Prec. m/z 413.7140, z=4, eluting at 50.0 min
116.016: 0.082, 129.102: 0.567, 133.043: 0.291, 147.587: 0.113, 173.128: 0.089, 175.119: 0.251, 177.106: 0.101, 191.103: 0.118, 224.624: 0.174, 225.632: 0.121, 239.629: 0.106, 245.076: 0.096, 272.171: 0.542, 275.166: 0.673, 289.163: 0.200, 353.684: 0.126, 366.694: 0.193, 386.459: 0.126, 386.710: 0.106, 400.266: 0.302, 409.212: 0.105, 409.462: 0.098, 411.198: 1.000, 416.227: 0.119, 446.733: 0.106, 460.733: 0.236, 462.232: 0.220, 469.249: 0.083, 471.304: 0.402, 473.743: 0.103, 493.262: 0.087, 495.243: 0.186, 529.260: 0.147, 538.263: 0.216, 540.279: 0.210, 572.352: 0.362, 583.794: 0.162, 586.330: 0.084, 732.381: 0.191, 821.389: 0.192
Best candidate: HRSPVEDVC(+57.02)TAKPR
How sure: 99%
Formula: C68H114N24O22S
Error: +0.5 ppm
Explained intensity: 63%
Protein match: Antithrombin-III (SERPINC1, P41361)
Location: 33-46
Organism: Bos taurus
Cleavage: one end was not made by the enzyme
Order not fixed by the main ion series: H1-R2
What each peak is: y1 175.119, y2 272.171, y3 400.266, y4 471.304, y5 572.352, y6 732.381, y6^2+ 366.694, y7^2+ 416.227, y8^2+ 473.743, y9^2+ 538.263, b2^2+ 147.587, b3^2+ 191.103, b4^2+ 239.629, b5^2+ 289.163, b6^2+ 353.684, b7 821.389, b7^2+ 411.198, b8^2+ 460.733, y9-18^2+ 529.260, prec-18^4+ 409.212, int(ED) 245.076, immonium C(cam) 133.043, prec-18^4+ isotope 409.462

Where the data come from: The study covers Homo sapiens and Mus musculus. enzyme=trypsin. These spectra were measured on Q Exactive.